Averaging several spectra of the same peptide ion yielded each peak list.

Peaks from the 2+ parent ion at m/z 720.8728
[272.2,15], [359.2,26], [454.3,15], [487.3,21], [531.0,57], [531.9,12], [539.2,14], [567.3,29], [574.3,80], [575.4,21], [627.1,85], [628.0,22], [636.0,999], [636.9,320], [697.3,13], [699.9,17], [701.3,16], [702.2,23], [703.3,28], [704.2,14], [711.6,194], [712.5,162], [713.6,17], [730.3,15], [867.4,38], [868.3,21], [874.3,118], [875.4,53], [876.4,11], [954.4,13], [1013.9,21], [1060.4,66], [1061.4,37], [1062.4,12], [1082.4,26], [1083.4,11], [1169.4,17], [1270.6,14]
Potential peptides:
* GIPLWYHSQSPR - 99%
Modifications: none | Elemental formula: C67H97N19O17 | Cleavages seen: 7 of 11 | Order not fixed by the main ion series: G1-I2, P3-L4, Y6-H7, P11-R12
Annotated peaks:
- y10^2, 636.0
- y7, 874.3
- y10-H2O^2, 627.1
- y5, 574.3
- y8, 1060.4
- y8^2, 531.0
- y7 M+1, 875.4
- b7, 867.4
- y8 M+1, 1061.4
- b5, 567.3
- b9, 1082.4
- y3, 359.2
- y4, 487.3
- y5 M+1, 575.4
- b7 M+1, 868.3
- y2, 272.2
- b8, 954.4
- b9 M+1, 1083.4

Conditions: Sample origin: Rattus norvegicus. The spectra were recorded with CID fragmentation. The fragment scans are low resolution (about ±0.5 m/z).